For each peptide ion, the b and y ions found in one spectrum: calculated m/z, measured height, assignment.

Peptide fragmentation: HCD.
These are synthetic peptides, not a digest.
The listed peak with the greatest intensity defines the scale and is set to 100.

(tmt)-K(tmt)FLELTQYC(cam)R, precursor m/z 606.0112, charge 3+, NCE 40
175.119	60	y1
294.218	34	b1++
335.150	9	y2
367.752	39	b2++
424.294	44	b3++
488.815	100	b4++
498.213	16	y3
545.357	52	b5++
595.881	33	b6++
626.271	12	y4
659.910	25	b7++
727.319	25	y5
741.442	4	b8++
821.457	9	b9++
840.403	31	y6
969.446	21	y7
976.623	9	b4
1082.530	12	y8
1229.598	14	y9

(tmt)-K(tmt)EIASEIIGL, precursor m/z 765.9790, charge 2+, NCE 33
132.102	1	y1
189.123	3	y2
302.207	4	y3
494.316	5	b5++
558.837	90	b6++
615.379	100	b7++
671.921	41	b8++
700.432	16	b9++
716.471	1	b2
900.592	1	b4
1116.667	5	b6
1229.751	4	b7

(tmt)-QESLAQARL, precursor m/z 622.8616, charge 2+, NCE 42
132.102	7	y1
288.203	14	y2
358.229	67	b1
359.240	21	y3
487.271	51	b2
557.314	24	b8++
558.336	21	y5
574.303	89	b3
671.420	9	y6
687.387	92	b4
758.425	100	b5
886.483	33	b6
887.495	34	y8
957.520	17	b7

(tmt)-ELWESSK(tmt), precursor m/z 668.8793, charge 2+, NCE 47
359.213	100	b1
376.276	16	y1
463.308	12	y2
472.297	40	b2
550.340	19	y3
658.376	11	b3
679.382	10	y4
787.419	8	b4
865.462	5	y5
874.451	2	b5
978.546	2	y6

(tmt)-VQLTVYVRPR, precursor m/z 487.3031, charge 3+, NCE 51
175.119	39	y1
264.174	1	y4++
272.172	27	y2
329.239	81	b1
345.706	1	y5++
457.297	100	b2
527.341	2	y4
570.381	22	b3
671.429	8	b4
690.405	4	y5
789.473	1	y6
890.521	2	y7

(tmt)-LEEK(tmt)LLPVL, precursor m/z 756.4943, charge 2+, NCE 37
231.170	4	y2
328.223	17	y3
343.254	6	b1
441.307	2	y4
472.297	6	b2
479.802	20	b4++
536.344	68	b5++
592.886	100	b6++
601.339	5	b3
641.413	11	b7++
690.947	17	b8++
911.649	2	y6
958.597	7	b4
1040.692	2	y7
1071.681	11	b5
1169.734	2	y8
1184.766	10	b6

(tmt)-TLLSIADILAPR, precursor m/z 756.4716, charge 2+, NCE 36
175.119	21	y1
272.172	30	y2
331.218	56	b1
343.209	13	y3
444.302	43	b2
456.293	11	y4
557.386	29	b3
569.377	100	y5
644.418	38	b4
684.404	7	y6
755.441	8	y7
757.502	14	b5

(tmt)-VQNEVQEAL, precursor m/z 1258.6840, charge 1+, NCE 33
329.239	34	b1
457.297	34	b2
460.240	2	y4
571.340	25	b3
700.383	100	b4
799.451	60	b5
927.510	45	b6
1056.552	50	b7
1127.589	25	b8

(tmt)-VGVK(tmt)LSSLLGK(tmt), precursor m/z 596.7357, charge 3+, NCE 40
329.239	52	b1
330.236	7	y4++
376.276	32	y1
386.260	21	b2
421.797	59	b4++
433.297	100	y2
478.339	39	b5++
485.328	21	b3
521.855	52	b6++
546.381	77	y3
565.371	82	b7++
621.913	77	b8++
652.439	32	y8++
659.465	29	y4
678.455	48	b9++
701.974	10	y9++
706.966	14	b10++
730.484	99	y10++
746.497	31	y5
833.529	41	y6
842.586	6	b4
946.613	18	y7
955.670	3	b5
1129.734	3	b7
1242.819	3	b8
1303.871	8	y8

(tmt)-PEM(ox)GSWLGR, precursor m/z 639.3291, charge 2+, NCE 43
175.119	100	y1
232.140	22	y2
345.224	13	y3
456.266	48	b2
531.304	24	y4
618.336	11	y5
660.322	9	b4
675.357	47	y6
747.354	13	b5
933.434	7	b6

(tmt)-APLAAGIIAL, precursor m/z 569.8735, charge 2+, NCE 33
132.102	3	y1
203.139	10	y2
301.207	3	b1
316.223	3	y3
398.260	3	b2
511.344	3	b3
582.381	10	b4
653.418	6	b5
710.440	100	b6
823.524	60	b7
936.608	5	b8
1007.645	1	b9

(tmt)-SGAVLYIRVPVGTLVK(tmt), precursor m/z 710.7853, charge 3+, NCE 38
317.202	23	b1
374.224	15	b2
376.276	100	y1
445.261	35	b3
471.813	12	y7++
475.344	33	y2
521.347	3	y8++
544.329	49	b4
545.335	91	b8++
588.428	14	y3
594.869	8	b9++
599.398	5	y9++
655.940	6	y10++
657.413	65	b5
689.476	8	y4
692.929	5	b11++
721.440	4	b12++
737.471	8	y11++
746.497	28	y5
771.964	9	b13++
794.013	7	y12++
820.477	40	b6
828.506	16	b14++
843.548	8	y13++
845.566	7	y6
878.040	12	b15++
879.066	7	y14++
907.577	14	y15++
933.561	13	b7
942.619	43	y7
1041.687	11	y8
1089.662	2	b8

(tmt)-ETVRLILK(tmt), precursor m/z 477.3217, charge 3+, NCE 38
245.184	3	y2++
358.219	58	b4++
359.213	18	b1
376.276	72	y1
414.761	6	b5++
436.318	3	y5++
460.260	36	b2
471.303	12	b6++
485.852	7	y6++
489.360	100	y2
527.845	11	b7++
536.376	23	y7++
559.329	18	b3
602.444	35	y3
715.528	22	y4
941.598	1	b6

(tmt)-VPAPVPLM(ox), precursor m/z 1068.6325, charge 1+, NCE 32
166.053	8	y1
279.137	5	y2
329.239	90	b1
376.190	100	y3
426.291	9	b2
475.258	2	y4
497.328	58	b3
572.311	27	y5
594.381	9	b4
643.348	3	y6
693.450	88	b5
740.401	31	y7
790.502	1	b6
903.586	11	b7